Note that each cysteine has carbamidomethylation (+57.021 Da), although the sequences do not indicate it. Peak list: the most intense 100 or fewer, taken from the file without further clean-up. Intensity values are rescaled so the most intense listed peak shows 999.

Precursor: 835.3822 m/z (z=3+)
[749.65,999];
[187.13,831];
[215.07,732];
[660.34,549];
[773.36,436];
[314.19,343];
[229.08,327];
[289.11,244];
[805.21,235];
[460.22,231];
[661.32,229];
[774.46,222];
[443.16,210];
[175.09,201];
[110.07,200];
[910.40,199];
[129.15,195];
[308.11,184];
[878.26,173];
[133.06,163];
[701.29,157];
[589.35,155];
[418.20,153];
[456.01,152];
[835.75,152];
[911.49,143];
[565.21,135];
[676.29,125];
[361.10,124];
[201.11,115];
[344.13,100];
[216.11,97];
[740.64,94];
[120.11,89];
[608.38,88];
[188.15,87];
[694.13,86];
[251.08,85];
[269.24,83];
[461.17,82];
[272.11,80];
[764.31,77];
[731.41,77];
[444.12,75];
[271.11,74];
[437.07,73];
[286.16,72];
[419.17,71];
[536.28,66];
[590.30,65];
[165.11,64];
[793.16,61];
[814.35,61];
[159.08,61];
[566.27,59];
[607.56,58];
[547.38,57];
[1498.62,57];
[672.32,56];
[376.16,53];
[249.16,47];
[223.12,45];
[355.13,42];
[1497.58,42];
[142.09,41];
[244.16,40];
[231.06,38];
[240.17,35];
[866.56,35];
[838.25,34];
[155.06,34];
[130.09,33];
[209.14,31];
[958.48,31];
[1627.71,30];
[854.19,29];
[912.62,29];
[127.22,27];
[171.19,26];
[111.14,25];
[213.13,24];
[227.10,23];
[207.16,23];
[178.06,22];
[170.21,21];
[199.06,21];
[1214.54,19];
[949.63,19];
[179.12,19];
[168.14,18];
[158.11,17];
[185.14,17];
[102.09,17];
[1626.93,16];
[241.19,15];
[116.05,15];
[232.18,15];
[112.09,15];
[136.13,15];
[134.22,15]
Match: DVVEFCKEPGEGSCHLAEVWR - 99%
Modifications: only the fixed ones
Elemental formula: C108H162N30O35S2
Share of listed intensity explained: 60%
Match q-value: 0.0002
Measured neutral mass: 2503.125 Da
Explained peaks: 110.07 [imm H], 120.11 [imm F], 159.08 [imm W], 175.09 [y1], 187.13 [a2], 215.07 [b2], 286.16 [a3], 314.19 [b3], 344.13 [y2-NH3], 361.10 [y2], 443.16 [b4], 444.12 [b4 13C], 456.01 [y7++], 460.22 [y3], 461.17 [y3 13C], 589.35 [y4], 660.34 [y5], 661.32 [y5 13C], 672.32 [y11++], 701.29 [y12++], 749.65 [y13++], 773.36 [y6], 774.46 [y6 13C], 814.35 [y14++], 866.56 [b15++], 878.26 [b7 or y15++], 910.40 [y7], 911.49 [y7 13C], 1214.54 [y10], 1497.58 [y13]

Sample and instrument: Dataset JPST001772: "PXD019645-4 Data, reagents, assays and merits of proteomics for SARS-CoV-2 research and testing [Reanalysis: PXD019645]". The peptides result from digestion with trypsin. Source instrument: Orbitrap Fusion Lumos. Fragment tolerance: 0.5 m/z.